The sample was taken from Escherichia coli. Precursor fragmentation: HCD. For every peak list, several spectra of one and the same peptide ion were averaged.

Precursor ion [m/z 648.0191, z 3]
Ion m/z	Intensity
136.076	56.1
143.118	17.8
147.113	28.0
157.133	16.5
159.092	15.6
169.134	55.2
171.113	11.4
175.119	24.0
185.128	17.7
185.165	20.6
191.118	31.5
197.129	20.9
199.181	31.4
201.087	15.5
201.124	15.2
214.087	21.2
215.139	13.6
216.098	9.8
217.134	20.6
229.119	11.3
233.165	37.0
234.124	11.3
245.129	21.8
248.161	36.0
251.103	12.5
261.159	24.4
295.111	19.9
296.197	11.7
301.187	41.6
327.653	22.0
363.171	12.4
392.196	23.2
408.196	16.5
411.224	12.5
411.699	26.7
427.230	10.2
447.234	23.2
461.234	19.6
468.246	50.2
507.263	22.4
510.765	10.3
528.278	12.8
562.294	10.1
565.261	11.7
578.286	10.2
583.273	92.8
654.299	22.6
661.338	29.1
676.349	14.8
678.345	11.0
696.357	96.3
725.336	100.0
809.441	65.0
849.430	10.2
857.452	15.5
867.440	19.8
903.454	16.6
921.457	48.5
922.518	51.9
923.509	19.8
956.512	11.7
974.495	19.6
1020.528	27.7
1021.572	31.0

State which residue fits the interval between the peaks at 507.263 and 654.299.
The match is methionine (M) with oxidation: gap 147.036, residue mass 147.035.

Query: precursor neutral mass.
1941.035 Da [(m/z − 1.00728) × 3].

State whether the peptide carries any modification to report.
Reportable modification: yes; oxidation on M2, oxidation on M5 and deamidation on N13.

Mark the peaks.
136.076 -> Imm-Y, 147.113 -> y1, 169.134 -> internal-PV-CO, 197.129 -> internal-PV, 201.124 -> internal-IN(deam)-CO, 229.119 -> internal-IN(deam), 248.161 -> y2, 295.111 -> b2, 296.197 -> internal-PVV, 408.196 -> b3, 411.224 -> y3, 468.246 -> y4, 507.263 -> b4, 565.261 -> y5-H2O, 583.273 -> y5, 654.299 -> b5, 661.338 -> b6-CH4SO, 678.345 -> y6-H2O, 696.357 -> y6, 725.336 -> b6, 809.441 -> y7, 857.452 -> b8-CH4SO, 903.454 -> b8-H2O, 921.457 -> b8, 922.518 -> y8, 923.509 -> y8 isotope, 1020.528 -> b9

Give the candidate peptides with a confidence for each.
FM(ox)LVM(ox)APVVLLIN(deam)GYTK
P(correct): 99%
Not ruled out: -

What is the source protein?
Magnesium-transporting ATPase, P-type 1 (mgtA, P0ABB8), residues 295 to 311.

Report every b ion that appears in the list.
b2, b3, b4, b5, b6, b8 and b9.

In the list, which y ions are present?
y1, y2, y3, y4, y5, y6, y7 and y8.

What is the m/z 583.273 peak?
m/z 583.273 is y5: the last 5 residues (NGYTK), charge 1+.